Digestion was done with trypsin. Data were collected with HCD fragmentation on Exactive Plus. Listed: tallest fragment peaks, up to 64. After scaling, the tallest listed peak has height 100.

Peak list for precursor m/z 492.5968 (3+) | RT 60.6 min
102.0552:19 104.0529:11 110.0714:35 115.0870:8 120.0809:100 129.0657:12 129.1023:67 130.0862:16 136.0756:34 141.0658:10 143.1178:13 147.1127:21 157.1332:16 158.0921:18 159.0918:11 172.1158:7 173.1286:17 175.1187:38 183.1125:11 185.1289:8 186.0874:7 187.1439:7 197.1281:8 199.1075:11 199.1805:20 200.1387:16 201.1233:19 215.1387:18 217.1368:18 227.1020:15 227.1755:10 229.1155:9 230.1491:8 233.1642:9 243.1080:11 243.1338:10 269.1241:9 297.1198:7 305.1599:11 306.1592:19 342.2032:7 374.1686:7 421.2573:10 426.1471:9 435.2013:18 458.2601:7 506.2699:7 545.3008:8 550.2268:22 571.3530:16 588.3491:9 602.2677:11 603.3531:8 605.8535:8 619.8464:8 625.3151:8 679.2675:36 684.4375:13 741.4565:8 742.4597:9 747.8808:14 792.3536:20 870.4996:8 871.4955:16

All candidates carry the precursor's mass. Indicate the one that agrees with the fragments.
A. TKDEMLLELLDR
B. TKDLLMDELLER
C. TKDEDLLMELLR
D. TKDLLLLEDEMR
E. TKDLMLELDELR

Result: D, TKDLLLLEDEMR.

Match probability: 0.99
Identified fragments:
102.0552  imm. E
104.0529  imm. M
158.0921  y(1)-17
175.1187  y(1)
230.1491  b(2)
306.1592  y(2)
342.2032  internal DLL
435.2013  y(3)
458.2601  b(4)
550.2268  y(4)
679.2675  y(5)
792.3536  y(6)